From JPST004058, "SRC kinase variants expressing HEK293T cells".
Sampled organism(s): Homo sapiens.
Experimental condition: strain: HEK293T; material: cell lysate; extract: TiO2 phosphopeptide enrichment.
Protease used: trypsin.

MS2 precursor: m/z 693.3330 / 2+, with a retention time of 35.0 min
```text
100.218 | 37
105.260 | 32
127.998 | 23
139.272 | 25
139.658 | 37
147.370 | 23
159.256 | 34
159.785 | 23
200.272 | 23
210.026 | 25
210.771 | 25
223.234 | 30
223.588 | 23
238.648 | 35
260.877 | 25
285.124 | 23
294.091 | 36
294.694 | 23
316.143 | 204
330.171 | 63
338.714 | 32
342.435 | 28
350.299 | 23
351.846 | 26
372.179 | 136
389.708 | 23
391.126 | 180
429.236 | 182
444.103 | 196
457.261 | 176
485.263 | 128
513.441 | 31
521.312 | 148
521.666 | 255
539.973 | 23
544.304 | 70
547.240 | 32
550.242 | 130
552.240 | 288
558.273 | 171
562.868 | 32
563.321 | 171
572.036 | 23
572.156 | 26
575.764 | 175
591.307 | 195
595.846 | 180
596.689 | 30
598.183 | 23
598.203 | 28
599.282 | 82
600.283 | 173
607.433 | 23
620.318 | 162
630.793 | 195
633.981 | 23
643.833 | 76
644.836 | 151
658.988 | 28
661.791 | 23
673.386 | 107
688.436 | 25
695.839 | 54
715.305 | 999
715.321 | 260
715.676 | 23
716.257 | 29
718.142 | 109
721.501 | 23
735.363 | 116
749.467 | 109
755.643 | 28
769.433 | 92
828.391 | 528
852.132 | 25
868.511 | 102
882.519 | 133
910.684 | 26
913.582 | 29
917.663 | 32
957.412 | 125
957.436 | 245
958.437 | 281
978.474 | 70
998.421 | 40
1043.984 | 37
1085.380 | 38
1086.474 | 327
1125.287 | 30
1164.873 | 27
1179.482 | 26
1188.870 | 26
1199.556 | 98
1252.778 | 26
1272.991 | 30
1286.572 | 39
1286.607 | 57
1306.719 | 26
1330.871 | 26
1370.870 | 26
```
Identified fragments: 552.240 = y5 | 715.305 = y6 +Y | 828.391 = y7 +I | 957.436 = y8 +E | 1086.474 = y9 +E | 1199.556 = y10 +L | 600.283 = y10^2 | 1286.607 = y11 +S | 429.236 = b4 | 558.273 = b5 +E | 978.474 = b9 | 485.263 = internal LEEI | 958.437 = y8+i
Rank 1: VSLEEIYSGC(cam)TK
ID confidence: 0.99
Mods: carbamidomethylation on C10 | Calculated monoisotopic mass: 1384.6544 Da | Matched intensity: 38% | Cleavages seen: 8 of 11 | Precursor neutral mass: 1384.651 Da